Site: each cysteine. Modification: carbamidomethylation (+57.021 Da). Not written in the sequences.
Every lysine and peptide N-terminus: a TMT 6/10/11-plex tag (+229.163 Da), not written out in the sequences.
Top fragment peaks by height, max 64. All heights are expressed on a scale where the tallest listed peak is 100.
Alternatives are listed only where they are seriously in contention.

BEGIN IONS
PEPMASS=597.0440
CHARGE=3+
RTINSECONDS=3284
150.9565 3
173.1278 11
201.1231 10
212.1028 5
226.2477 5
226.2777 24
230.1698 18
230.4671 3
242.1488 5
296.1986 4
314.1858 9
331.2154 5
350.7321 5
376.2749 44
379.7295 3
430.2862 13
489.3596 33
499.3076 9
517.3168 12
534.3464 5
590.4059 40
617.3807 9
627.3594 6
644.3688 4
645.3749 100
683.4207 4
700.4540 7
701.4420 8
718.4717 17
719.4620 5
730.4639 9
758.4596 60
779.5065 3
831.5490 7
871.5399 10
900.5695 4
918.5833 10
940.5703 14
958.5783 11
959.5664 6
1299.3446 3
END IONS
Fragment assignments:
645.3749: b4
758.4596: b5
376.2749: y1
590.4059: y3
489.3596: y2
230.1698: tag ion
718.4717: y4
940.5703: b7-H2O
430.2862: b2
517.3168: b3
173.1278: internal IS-CO
958.5783: b7
201.1231: internal IS
871.5399: b6
918.5833: y6
617.3807: a4
730.4639: a5
499.3076: b3-H2O
701.4420: y4-NH3
700.4540: y4-H2O
831.5490: y5
627.3594: b4-H2O
331.2154: b1
242.1488: internal QI
350.7321: y4-H2O²⁺
900.5695: y6-H2O
Call: TVSQIISLQTLK (secure)
Mods: only the fixed ones
Backbone bonds with an ion: 11 of 11
Organism: Homo sapiens
Measured neutral mass: 1788.110 Da
Residues whose order the peaks leave open: none

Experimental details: Species of origin: Homo sapiens. Proteolytic enzyme: trypsin. The spectra come from Orbitrap Fusion, and fragmentation was by HCD.